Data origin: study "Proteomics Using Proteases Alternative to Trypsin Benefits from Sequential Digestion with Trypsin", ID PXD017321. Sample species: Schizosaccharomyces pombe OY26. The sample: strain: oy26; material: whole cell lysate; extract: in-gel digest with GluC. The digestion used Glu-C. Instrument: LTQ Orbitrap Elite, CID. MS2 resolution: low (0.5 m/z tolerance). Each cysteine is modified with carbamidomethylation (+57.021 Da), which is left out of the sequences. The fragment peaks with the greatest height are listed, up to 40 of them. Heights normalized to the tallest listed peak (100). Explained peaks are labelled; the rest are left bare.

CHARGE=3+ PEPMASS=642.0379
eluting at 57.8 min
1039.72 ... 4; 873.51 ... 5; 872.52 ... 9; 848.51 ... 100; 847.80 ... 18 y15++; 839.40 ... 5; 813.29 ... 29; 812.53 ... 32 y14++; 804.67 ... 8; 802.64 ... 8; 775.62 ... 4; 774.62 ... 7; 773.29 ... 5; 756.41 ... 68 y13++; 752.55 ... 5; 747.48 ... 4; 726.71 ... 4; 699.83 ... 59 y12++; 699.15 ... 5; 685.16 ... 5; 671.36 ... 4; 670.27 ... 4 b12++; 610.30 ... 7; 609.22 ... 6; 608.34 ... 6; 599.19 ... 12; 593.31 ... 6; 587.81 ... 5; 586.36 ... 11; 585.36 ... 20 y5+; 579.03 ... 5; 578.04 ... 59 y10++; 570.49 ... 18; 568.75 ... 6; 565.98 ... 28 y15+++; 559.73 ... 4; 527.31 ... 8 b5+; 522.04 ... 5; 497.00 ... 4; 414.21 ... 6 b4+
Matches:
#1 TKALLKDLNARDAPLRE (fairly confident)
PTMs: none | Monoisotopic mass: 1923.0902 Da | Precursor error: +0.9 ppm | Matched intensity: 50% | Backbone bonds with an ion: 6 of 16 | Protein match: Sulfate adenylyltransferase (sua1, P78937) | Position in protein: 2-18 | Species: Schizosaccharomyces pombe | Precursor neutral mass: 1923.092 Da